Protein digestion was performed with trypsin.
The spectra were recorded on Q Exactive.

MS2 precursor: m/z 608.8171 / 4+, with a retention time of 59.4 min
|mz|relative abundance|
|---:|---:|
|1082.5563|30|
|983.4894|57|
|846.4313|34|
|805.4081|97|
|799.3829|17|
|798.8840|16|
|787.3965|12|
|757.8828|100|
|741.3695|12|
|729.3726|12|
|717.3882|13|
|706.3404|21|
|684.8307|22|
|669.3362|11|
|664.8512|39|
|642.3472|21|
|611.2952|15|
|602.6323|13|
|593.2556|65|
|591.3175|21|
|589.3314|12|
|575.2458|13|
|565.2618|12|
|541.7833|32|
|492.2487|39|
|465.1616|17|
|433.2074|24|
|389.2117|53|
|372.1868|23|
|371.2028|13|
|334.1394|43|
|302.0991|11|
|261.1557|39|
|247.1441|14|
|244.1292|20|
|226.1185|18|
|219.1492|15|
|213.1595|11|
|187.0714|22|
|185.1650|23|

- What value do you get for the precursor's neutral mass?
  Taking the proton mass 1.00728 off the m/z and then multiplying by 4 gives 2431.239 Da.

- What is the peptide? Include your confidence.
  VLKDEGYIGEFVVHEQTVQNK (prob. 99%)

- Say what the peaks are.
  185.1650: a2
187.0714: int. EG
213.1595: b2
219.1492: int. FV-CO
244.1292: y2-NH3
247.1441: int. FV
261.1557: y2
302.0991: int. DEG
334.1394: int. GEF
371.2028: y3-H2O
372.1868: y3-NH3
389.2117: y3
433.2074: int. GEFV
465.1616: int. DEGY
492.2487: y8 2+
541.7833: y9 2+
589.3314: y5
591.3175: y10 2+
642.3472: b6
664.8512: y11 2+
717.3882: y6
729.3726: y12 2+
757.8828: y13 2+
787.3965: b7-H2O
805.4081: b7
846.4313: y7
983.4894: y8
1082.5563: y9